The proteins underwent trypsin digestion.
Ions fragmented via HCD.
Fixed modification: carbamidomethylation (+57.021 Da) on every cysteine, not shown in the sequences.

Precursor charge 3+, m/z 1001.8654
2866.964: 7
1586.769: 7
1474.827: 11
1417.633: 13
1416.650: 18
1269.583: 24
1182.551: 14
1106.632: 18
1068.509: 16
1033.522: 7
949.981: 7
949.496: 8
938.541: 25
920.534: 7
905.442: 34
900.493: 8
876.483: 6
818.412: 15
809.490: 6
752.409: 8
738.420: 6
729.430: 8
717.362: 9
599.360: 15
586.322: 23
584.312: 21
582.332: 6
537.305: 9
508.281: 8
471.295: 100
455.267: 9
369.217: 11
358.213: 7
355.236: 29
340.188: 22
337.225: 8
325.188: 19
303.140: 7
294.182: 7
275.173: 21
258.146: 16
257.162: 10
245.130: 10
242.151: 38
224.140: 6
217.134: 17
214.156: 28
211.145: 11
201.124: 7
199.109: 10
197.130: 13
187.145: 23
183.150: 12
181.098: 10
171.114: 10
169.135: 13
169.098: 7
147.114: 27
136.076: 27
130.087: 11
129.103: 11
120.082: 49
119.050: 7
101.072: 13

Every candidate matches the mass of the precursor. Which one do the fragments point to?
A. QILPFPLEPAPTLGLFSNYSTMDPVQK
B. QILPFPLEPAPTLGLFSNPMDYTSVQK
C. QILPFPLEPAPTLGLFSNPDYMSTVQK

A (QILPFPLEPAPTLGLFSNYSTMDPVQK).

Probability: 99%
Fragment matches:
101.072 → a1
120.082 → imm. F
129.103 → y1-H2O
130.087 → y1-NH3
136.076 → imm. Y
147.114 → y1
169.098 → int(PA)
169.135 → int(PV-CO)
171.114 → int(LG)
181.098 → int(PT-H2O)
183.150 → int(LP-CO)
197.130 → int(PV)
199.109 → int(PT)
211.145 → int(LP)
214.156 → a2
217.134 → int(PF-CO)
224.140 → b2-H2O
242.151 → b2
245.130 → int(PF)
257.162 → y2-H2O
258.146 → y2-NH3
275.173 → y2
325.188 → int(PVQ)
337.225 → b3-H2O
340.188 → int(PLE)
355.236 → b3
358.213 → int(LPF)
369.217 → int(PTLG)
455.267 → int(LPFP)
471.295 → y4
508.281 → int(PLEPA)
537.305 → int(PAPTLG)
582.332 → b5-NH3
584.312 → int(PFPLE)
586.322 → y5
599.360 → b5
717.362 → y6
809.490 → b7
818.412 → y7
905.442 → y8
920.534 → b8-H2O
938.541 → b8
1033.522 → y19 2+
1068.509 → y9
1106.632 → b10
1182.551 → y10
1269.583 → y11
1416.650 → y12
1474.827 → b14
1586.769 → y14